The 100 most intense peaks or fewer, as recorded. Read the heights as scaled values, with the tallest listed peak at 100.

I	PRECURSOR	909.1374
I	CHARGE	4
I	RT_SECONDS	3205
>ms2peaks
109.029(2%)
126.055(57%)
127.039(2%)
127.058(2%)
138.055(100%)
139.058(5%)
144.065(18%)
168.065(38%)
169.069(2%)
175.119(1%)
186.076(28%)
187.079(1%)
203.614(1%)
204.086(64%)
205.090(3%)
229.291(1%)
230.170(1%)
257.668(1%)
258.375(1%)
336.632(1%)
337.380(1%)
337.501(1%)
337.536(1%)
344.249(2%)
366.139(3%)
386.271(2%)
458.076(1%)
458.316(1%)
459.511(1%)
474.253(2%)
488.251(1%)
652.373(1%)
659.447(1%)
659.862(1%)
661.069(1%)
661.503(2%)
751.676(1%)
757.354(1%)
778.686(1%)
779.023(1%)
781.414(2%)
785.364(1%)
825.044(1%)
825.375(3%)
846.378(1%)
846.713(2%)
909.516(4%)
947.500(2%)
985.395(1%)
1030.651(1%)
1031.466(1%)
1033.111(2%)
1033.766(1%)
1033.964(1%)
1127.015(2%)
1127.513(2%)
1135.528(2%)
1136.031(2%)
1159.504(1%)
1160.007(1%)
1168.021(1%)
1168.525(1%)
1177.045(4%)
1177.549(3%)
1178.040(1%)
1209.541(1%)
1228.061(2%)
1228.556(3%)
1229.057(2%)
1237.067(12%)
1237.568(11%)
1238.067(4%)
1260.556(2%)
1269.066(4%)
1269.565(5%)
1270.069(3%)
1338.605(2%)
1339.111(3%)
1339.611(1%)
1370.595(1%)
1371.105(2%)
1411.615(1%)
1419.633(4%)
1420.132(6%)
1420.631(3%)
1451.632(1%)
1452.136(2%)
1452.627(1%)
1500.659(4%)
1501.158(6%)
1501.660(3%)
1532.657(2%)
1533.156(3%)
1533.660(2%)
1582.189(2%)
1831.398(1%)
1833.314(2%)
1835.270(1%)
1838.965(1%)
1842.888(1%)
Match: (+229.16)-RHEEGHM(+15.99)LN(+1298.48)C(+57.02)TC(+57.02)FGQGR via the M+1 peak
Confidence: high, 90%
Mods: a TMT 6/10/11-plex tag on the N-terminus, oxidation on M7, an N-glycan of composition HexNAc4Hex3 on N9, carbamidomethylation on C10 and carbamidomethylation on C12; Molecular formula: C141[13C]4H231N36[15N]O65S3; Intensity explained: 61%; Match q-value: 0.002; Protein match: Fibronectin (Fn1, P11276); Species: Mus musculus; Stretches of unproven order: H2-E3, G5-H6, M7-C10, T11-G16
Peak labels:
y1	175.119
y7	825.375
b1	386.271
b3	652.373
b4	781.414
b6(2+)	488.251
oxonium HexNAc fragment	138.055
oxonium HexNAc fragment	144.065
oxonium HexNAc-2H2O	168.065
oxonium HexNAc-H2O	186.076
oxonium HexNAc	204.086
oxonium HexHexNAc	366.139
Y0(3+)	778.686
Y1(3+)	846.378
Y1(2+)	1269.066
Y2(2+)	1370.595
Y3(2+)	1451.632
Y4(2+)	1532.657
whole tag	230.170
oxonium HexNAc fragment+i	139.058
oxonium HexNAc-2H2O+i	169.069
oxonium HexNAc-H2O+i	187.079
oxonium HexNAc+i	205.090
Y0(3+)+i	779.023
Y1(3+)+i	846.713
Y1(2+)+i	1269.565
Y1(2+)+2i	1270.069
Y2(2+)+i	1371.105
Y3(2+)+i	1452.136
Y3(2+)+2i	1452.627
Y4(2+)+i	1533.156
Y4(2+)+2i	1533.660

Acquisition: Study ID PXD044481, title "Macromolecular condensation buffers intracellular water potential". This one is from Mus musculus. Experimental condition: material: primary lung fibroblasts; tmt channels: control, hypoosmotic, hyperosmotic, low temperature, high temperature (duplicates) mixed in one run. Enzyme used for proteolysis: trypsin. Mass spectrometer Q Exactive, fragmentation HCD.